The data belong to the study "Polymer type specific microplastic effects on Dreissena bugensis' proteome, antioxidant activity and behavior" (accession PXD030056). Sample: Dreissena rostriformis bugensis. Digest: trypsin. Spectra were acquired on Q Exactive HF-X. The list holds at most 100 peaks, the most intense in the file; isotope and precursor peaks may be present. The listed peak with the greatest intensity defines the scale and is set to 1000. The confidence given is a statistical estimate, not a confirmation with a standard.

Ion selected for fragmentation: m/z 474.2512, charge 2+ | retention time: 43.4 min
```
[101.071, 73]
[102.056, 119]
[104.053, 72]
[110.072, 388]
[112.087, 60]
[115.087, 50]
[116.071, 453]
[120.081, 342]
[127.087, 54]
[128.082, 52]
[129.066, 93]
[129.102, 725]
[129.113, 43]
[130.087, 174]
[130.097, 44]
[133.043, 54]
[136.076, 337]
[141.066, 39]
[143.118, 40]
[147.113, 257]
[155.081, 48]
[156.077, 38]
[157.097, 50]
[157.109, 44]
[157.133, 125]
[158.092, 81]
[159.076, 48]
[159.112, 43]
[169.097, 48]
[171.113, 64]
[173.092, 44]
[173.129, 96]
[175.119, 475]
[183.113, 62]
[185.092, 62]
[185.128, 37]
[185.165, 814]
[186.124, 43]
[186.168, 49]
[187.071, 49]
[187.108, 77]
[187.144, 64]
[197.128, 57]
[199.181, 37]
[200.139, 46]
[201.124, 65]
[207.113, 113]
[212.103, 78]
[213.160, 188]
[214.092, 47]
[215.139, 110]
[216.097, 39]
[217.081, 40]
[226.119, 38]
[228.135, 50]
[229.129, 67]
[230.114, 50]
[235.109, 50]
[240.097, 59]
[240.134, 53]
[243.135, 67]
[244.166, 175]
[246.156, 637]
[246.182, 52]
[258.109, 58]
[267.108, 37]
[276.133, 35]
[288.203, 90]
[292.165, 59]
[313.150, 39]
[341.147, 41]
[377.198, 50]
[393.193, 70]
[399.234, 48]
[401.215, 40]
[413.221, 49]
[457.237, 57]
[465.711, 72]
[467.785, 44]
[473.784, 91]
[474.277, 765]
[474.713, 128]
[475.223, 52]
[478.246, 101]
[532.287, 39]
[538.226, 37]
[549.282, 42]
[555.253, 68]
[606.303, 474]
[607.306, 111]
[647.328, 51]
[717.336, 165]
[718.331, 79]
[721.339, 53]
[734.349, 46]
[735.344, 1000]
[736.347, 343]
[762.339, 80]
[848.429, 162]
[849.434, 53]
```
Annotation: 175.12: y1+ +R | 246.16: y2+ +A | 377.20: y3+ +M | 478.25: y4+ +T | 549.28: y5+ +A | 606.30: y6+ +G | 735.34: y7+ +E | 848.43: y8+ +I | 213.16: b2+ +VI | 157.11: y1-H2O+ | 158.09: y1-NH3+ | 229.13: y2-NH3+ | 717.34: y7-H2O+ | 185.17: a2+ | 212.10: internal-GAT-H2O | 230.11: internal-GAT | 240.10: internal-EGA-H2O | 258.11: internal-EGA | 102.06: E immonium | 104.05: M immonium | 112.09: R-NH3 immonium | 129.11: R immonium | 186.17: a2+ 13C | 607.31: y6+ 13C | 736.35: y7+ 13C | 849.43: y8+ 13C
First choice: VIEGATMAR
Match confidence: very strong, 99%
Lower-ranked matches: none
Mods: none | Monoisotopic mass: 946.4906 Da | Intensity explained: 42% | From protein: Dihydrolipoamide acetyltransferase component of pyruvate dehydrogenase complex (DPMN_092180, A0A9D4L3F9) | Position in protein: 449-457 | Precursor neutral mass: 946.488 Da